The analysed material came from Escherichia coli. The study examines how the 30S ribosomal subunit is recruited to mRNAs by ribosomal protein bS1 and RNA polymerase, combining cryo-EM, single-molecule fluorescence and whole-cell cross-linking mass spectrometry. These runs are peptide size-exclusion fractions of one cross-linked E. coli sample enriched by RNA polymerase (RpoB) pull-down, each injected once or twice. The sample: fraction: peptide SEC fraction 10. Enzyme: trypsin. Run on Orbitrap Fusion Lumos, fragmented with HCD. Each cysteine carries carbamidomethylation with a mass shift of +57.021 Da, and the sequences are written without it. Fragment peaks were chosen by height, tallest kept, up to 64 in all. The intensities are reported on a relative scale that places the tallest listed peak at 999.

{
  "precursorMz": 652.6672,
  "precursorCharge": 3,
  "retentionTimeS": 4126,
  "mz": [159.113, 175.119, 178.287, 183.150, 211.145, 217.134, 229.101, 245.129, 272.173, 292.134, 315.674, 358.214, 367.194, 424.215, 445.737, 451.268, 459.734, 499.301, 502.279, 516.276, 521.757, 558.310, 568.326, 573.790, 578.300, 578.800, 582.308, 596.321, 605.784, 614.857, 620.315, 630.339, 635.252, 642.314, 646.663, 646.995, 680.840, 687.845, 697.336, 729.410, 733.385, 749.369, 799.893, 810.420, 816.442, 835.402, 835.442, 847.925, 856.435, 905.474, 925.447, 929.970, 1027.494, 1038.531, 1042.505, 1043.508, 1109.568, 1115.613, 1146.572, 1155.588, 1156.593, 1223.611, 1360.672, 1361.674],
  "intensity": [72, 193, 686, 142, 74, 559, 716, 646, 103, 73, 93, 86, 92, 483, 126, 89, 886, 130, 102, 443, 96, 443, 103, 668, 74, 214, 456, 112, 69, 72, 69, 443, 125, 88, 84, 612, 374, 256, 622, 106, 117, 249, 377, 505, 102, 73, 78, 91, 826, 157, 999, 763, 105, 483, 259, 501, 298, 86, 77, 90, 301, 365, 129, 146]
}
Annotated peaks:
m/z 175.12: y1 +R
m/z 451.27: y3 +YL
m/z 582.31: y4 +M
m/z 697.34: y5 +D
m/z 810.42: y6 +L
m/z 925.45: y7 +D
m/z 1038.53: y8 +L
m/z 1109.57: y9 +A
m/z 1223.61: y10 +N
m/z 1360.67: y11 +H
m/z 680.84: y11++
m/z 749.37: y12++ +H
m/z 799.89: y13++ +T
m/z 856.44: y14++ +I
m/z 929.97: y15++ +F
m/z 620.32: y15+++
m/z 245.13: b2 +PF
m/z 358.21: b3 +I
m/z 596.32: b5 +TH
m/z 733.39: b6 +H
m/z 367.19: b6++
m/z 424.22: b7++ +N
m/z 459.73: b8++ +A
m/z 516.28: b9++ +L
m/z 1146.57: b10 +D
m/z 573.79: b10++
m/z 687.85: b12++ +LD
m/z 847.93: y14-NH3++
m/z 217.13: a2
m/z 568.33: a5
m/z 646.66: prec-H2O+++
m/z 647.00: prec-NH3+++
m/z 1361.67: y11 iso1
Top candidate: PFITHHNALDLDMYLR
P(correct): 99%
Elemental formula: C89H134N24O24S
Monoisotopic mass: 1954.9724 Da
Explained intensity: 68%
Residues whose order the peaks leave open: Y14-L15